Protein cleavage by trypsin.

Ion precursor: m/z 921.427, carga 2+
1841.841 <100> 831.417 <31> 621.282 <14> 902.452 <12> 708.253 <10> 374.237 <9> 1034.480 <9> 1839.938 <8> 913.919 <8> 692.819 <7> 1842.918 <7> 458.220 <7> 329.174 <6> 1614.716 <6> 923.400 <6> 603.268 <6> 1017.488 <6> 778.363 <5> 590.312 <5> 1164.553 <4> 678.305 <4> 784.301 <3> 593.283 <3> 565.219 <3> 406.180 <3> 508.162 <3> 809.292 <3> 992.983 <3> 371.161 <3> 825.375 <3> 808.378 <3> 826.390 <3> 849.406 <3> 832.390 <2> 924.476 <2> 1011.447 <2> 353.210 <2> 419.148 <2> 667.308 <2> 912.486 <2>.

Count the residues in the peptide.
Residue count: 17.

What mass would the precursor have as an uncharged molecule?
Neutral mass = 2 × (m/z − 1.00728) = 1840.839 Da.

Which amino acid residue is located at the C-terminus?
Lysine [K].

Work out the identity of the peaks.
374.237 -> y3 | 458.220 -> b4 | 590.312 -> y5 | 603.268 -> b5-H2O | 621.282 -> b5 | 678.305 -> b6 | 692.819 -> y13++ | 825.375 -> b7 | 831.417 -> y8 | 902.452 -> y9 | 1011.447 -> b9 | 1017.488 -> y10 | 1164.553 -> y11 | 1614.716 -> y15 | 1841.841 -> parent

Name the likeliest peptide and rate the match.
LNTEYGFDAPGSSENLK - 0.99

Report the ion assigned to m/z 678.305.
The peak at m/z 678.305 is the ion b6, which here means the first 6 residues (LNTEYG), charge 1+.

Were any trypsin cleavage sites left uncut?
No missed sites.